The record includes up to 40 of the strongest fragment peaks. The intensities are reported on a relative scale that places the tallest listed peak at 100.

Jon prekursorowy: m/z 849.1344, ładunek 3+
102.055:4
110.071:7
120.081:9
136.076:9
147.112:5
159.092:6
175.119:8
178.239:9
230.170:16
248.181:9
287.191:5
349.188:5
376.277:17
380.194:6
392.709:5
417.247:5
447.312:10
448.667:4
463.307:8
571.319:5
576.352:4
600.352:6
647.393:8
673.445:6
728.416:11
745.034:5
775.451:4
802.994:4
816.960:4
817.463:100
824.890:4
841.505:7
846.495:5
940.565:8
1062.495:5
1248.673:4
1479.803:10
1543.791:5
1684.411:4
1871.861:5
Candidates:
1. (tmt)-QELQIVQNSLETSAQAEAK(tmt), firm, 99%
PTMs: a TMT 6/10/11-plex tag on the N-terminus and a TMT 6/10/11-plex tag on K19 | Formula: C103[13C]8H187N27[15N]2O38 | Intensity explained: 28% | Bond coverage: 10 of 18 | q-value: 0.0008 | Organism: Felis catus
What each peak is:
102.055:4 "E immonium"
110.071:7 "?"
120.081:9 "?"
136.076:9 "?"
147.112:5 "?"
159.092:6 "?"
175.119:8 "?"
178.239:9 "?"
230.170:16 "whole tag"
248.181:9 "?"
287.191:5 "?"
349.188:5 "?"
376.277:17 "y1"
380.194:6 "?"
392.709:5 "?"
417.247:5 "?"
447.312:10 "y2"
448.667:4 "?"
463.307:8 "?"
571.319:5 "?"
576.352:4 "y3"
600.352:6 "b3"
647.393:8 "y4"
673.445:6 "?"
728.416:11 "b4"
745.034:5 "?"
775.451:4 "y5"
802.994:4 "?"
816.960:4 "?"
817.463:100 "?"
824.890:4 "?"
841.505:7 "b5"
846.495:5 "y6"
940.565:8 "b6"
1062.495:5 "?"
1248.673:4 "?"
1479.803:10 "?"
1543.791:5 "?"
1684.411:4 "?"
1871.861:5 "?"

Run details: The biological material was derived from Felis catus. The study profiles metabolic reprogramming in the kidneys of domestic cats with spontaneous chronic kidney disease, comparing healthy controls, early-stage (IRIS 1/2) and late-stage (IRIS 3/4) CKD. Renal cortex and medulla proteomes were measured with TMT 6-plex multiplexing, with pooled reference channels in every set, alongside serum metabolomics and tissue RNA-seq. The protease used was trypsin. Data acquired on Orbitrap Fusion Lumos.